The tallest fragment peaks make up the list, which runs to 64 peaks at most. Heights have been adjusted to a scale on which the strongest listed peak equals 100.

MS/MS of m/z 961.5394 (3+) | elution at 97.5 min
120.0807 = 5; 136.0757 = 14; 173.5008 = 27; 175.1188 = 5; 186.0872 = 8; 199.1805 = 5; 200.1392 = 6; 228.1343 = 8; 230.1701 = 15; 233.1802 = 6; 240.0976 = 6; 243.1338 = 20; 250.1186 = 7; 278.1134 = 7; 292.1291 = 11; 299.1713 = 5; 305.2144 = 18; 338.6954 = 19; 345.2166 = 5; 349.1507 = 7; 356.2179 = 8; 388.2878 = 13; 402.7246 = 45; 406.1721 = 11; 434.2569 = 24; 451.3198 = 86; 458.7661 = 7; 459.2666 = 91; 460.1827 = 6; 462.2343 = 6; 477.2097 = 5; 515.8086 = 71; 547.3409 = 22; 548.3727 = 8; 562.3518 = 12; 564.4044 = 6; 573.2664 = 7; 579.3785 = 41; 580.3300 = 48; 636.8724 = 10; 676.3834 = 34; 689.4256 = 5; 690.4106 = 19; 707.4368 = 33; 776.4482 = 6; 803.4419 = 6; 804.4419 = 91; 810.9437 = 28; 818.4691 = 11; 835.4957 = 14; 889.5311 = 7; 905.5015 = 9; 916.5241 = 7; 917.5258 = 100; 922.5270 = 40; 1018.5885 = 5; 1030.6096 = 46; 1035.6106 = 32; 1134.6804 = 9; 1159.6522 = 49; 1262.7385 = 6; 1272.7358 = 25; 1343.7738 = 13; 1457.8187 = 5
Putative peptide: [+304.2071]-EIEQLIELANYQVLSQQQK[+304.2071] (high, 99%)
Mods: a TMTpro tag on the N-terminus and a TMTpro tag on K19; Chemical formula: C116[13C]14H214N28[15N]4O40; Backbone bonds with an ion: 18 of 18; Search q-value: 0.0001; Taxon: Rattus norvegicus
Explained peaks: 917.5258 b5 | 804.4419 b4 | 451.3198 y1 | 1159.6522 b7 | 1030.6096 b6 | 579.3785 y2 | 922.5270 y5 | 676.3834 b3 | 707.4368 y3 | 1035.6106 y6 | 1272.7358 b8 | 434.2569 b1 | 547.3409 b2 | 243.1338 internal IE | 690.4106 y3-NH3 | 305.2144 intact tag | 835.4957 y4 | 136.0757 imm. Y | 1343.7738 b9 | 562.3518 y2-NH3 | 292.1291 internal YQ | 406.1721 internal NYQ | 818.4691 y4-NH3 | 905.5015 y5-NH3 | 1134.6804 y7 | 228.1343 internal QV | 356.2179 internal LIE | 186.0872 internal AN | 349.1507 internal ANY | 250.1186 internal NY-CO | 889.5311 a5 | 278.1134 internal NY | 200.1392 internal QV-CO | 462.2343 internal LANY | 776.4482 a4 | 1262.7385 y8 | 299.1713 internal LAN | 477.2097 internal ANYQ | 1018.5885 y6-NH3 | 689.4256 y3-H2O | 1457.8187 b10

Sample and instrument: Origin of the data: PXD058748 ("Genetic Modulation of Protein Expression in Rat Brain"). Taxonomy: Rattus norvegicus. Recorded for this sample: material: whole brain. The protease here was trypsin. Instrument and fragmentation method: Orbitrap Fusion, HCD.